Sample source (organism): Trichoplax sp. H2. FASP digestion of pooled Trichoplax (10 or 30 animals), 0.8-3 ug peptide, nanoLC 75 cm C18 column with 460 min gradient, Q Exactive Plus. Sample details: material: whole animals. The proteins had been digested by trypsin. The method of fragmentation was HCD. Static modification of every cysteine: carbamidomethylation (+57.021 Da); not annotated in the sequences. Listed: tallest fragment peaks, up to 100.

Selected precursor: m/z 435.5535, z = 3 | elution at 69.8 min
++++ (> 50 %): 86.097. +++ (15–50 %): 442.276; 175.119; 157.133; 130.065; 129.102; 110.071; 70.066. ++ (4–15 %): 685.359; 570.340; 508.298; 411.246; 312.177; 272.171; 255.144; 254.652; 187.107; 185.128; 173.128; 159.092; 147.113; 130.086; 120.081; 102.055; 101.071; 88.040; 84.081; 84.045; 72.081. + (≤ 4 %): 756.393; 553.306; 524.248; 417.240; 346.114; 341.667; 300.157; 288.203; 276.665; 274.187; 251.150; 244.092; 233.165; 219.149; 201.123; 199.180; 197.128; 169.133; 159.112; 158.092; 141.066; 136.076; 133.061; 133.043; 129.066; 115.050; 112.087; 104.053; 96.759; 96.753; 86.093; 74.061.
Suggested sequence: SGHLEWSPVHR
Estimated confidence: fairly high, 90%
Lower-ranked matches: none found
Chemical formula: C58H85N19O16 | Share of listed intensity explained: 50% | Bond coverage: 5 of 10 | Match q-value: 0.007 | Measured neutral mass: 1303.639 Da
Identified fragments:
- y1, 175.12
- y2, 312.18
- y3, 411.25
- y4, 508.30
- y4++, 254.65
- b5, 524.25
- y1-NH3, 158.09
- int. PV-CO, 169.13
- int. PV, 197.13
- int. HL, 251.15
- immonium P, 70.07
- immonium V, 72.08
- immonium E-H2O, 84.05
- immonium L/I, 86.10
- immonium E, 102.06
- immonium H, 110.07
- immonium R-NH3, 112.09
- immonium W, 159.09